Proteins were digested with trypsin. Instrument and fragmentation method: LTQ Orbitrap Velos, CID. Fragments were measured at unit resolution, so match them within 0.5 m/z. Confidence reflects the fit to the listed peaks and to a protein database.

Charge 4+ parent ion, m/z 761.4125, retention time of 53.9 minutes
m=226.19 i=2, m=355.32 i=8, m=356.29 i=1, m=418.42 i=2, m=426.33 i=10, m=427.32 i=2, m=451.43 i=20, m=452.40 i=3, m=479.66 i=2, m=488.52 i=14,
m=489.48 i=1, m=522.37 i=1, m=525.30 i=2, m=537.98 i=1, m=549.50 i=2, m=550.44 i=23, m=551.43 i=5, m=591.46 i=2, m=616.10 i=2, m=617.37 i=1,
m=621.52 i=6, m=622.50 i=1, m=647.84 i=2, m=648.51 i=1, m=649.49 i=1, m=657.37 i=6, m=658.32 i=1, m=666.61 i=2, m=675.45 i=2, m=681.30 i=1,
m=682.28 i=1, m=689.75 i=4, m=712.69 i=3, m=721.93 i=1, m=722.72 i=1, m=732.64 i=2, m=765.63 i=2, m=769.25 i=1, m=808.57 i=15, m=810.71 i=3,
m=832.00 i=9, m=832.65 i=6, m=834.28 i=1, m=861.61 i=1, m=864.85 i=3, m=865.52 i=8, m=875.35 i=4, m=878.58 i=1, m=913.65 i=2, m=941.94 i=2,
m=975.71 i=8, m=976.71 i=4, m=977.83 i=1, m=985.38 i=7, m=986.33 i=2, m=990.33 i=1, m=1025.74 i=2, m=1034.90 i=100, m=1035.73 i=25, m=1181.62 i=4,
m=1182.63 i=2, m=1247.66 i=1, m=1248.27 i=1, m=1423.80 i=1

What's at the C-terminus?
Lysine, i.e. K.

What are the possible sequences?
{"(+304.21)-LTFVGEDDIEIEM(+15.99)RVPQEAVK(+304.21)": 0.99}

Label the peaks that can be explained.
{"451.43": "y1", "452.40": "y1+i", "488.52": "y6(2+)", "550.44": "y2", "551.43": "y2+i", "621.52": "y3", "622.50": "y3+i", "666.61": "b3", "689.75": "y9(2+)", "712.69": "b10(2+)", "765.63": "b4", "810.71": "y11(2+)", "875.35": "y12(2+)", "975.71": "y6", "976.71": "y6+i", "985.38": "b14(2+)", "1034.90": "b15(2+)", "1181.62": "b8", "1182.63": "b8+i", "1423.80": "b10"}

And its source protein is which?
Tudor and KH domain-containing protein (Tdrkh, A6K2Q7, Rattus norvegicus), residues 45 to 65 (not unique: other genes encoding it, 1).

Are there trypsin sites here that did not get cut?
Cleavage did not occur after R14; the total is 1.